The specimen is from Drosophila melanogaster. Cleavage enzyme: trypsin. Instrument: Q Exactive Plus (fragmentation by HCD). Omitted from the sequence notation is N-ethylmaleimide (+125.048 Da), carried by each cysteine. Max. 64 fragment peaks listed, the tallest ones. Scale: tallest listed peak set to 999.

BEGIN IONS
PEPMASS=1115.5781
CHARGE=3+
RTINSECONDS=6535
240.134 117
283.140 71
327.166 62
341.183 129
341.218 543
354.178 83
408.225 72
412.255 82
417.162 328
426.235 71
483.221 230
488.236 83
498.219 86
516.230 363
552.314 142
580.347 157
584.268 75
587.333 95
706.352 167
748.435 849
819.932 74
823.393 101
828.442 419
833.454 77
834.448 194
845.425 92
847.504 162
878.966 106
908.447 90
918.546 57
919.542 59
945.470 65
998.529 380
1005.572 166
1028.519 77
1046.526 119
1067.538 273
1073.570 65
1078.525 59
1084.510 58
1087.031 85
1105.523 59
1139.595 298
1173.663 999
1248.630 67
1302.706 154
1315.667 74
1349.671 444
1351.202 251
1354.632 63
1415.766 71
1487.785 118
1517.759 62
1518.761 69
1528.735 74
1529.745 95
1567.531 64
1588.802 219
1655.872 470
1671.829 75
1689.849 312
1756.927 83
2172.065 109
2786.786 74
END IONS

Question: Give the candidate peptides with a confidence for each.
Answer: SEEAVKPPTQPGQPAATPAGQEPASAVPAPAAPPK 99%

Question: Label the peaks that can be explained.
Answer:
  240.134 internal PAA
  283.140 internal QPG
  327.166 internal PTQ
  341.183 internal PAAT
  341.218 y3
  354.178 internal GQPA
  408.225 internal PAPAA
  412.255 y4
  417.162 b4
  426.235 internal PASAV
  483.221 internal PAGQE
  488.236 a5
  498.219 b5-H2O
  516.230 b5
  580.347 y6
  587.333 y13++
  748.435 y8
  819.932 y18-NH3++
  828.442 y18++
  845.425 b17++
  847.504 y9
  878.966 y19++
  918.546 y10
  919.542 y10 isotope
  998.529 y22++
  1005.572 y11
  1067.538 b10
  1139.595 y25++
  1173.663 y13
  1302.706 y14
  1349.671 b13
  1351.202 y29++
  1487.785 y16
  1517.759 b15
  1518.761 b15 isotope
  1588.802 b16
  1655.872 y18
  1671.829 b17-H2O
  1689.849 b17
  1756.927 y19
  2172.065 b22

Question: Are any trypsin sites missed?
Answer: No, none.